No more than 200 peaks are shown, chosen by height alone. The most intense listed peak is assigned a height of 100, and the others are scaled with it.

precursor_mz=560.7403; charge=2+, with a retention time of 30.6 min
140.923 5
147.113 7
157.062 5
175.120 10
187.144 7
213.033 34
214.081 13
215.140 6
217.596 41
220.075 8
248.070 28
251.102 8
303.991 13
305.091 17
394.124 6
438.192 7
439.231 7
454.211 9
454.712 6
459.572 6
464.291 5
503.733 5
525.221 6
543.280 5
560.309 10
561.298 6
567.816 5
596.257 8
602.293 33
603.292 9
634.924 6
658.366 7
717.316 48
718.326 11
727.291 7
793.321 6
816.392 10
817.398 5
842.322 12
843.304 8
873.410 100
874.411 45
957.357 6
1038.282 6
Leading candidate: SC(+57.02)GVDYYTR (99%)
Monoisotopic mass: 1119.4655 Da
Bond coverage: 6 of 8
Species: Danio rerio
Neutral mass: 1119.466 Da
Termini: one end was not made by the enzyme
Fragment annotation: 175.120 = y1 | 220.075 = a2 | 248.070 = b2 | 305.091 = b3 | 439.231 = y3 | 602.293 = y4 | 603.292 = y4 iso1 | 717.316 = y5 | 816.392 = y6 | 817.398 = y6 iso1 | 873.410 = y7 | 874.411 = y7 iso1

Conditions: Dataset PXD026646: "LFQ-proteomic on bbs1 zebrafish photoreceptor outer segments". Organism of origin: Danio rerio. enzyme=trypsin. Run on Q Exactive HF, fragmented with HCD.